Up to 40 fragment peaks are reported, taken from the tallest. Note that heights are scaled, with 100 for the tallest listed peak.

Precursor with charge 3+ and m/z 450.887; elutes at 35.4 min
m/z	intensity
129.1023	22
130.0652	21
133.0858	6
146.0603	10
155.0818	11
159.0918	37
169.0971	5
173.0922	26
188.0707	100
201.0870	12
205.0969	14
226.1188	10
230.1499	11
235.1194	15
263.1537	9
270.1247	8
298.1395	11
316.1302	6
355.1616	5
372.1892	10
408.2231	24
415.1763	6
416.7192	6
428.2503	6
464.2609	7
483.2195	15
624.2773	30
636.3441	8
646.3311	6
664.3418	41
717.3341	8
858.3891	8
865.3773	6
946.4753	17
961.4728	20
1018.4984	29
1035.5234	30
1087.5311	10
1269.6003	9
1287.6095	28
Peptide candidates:
- AETKPHPAEGQW	secure
Modifications: none; Theoretical neutral mass: 1349.6364 Da; Bonds covered: 6 of 11; Protein's organism: Homo sapiens; Precursor neutral mass: 1349.639 Da
Peak labels: 159.0918 W immonium, 173.0922 a2, 201.0870 b2, 205.0969 y1, 298.1395 internal PAE, 316.1302 y2-NH3, 355.1616 internal PAEG, 416.7192 b8²⁺, 464.2609 internal TKPH, 483.2195 internal PAEGQ, 636.3441 a6, 646.3311 b6-H2O, 664.3418 b6, 961.4728 b9, 1018.4984 b10

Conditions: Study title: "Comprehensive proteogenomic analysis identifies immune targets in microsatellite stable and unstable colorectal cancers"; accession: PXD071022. The biological source of the sample is Homo sapiens. Recorded for this sample: material: primary tumor tissue (sigmoid colon); clinical group: colon adenocarcinoma; extract: HLA class I peptides (W6/32 immunoprecipitation). The workflow contained no protease digestion step. Run on Orbitrap Ascend.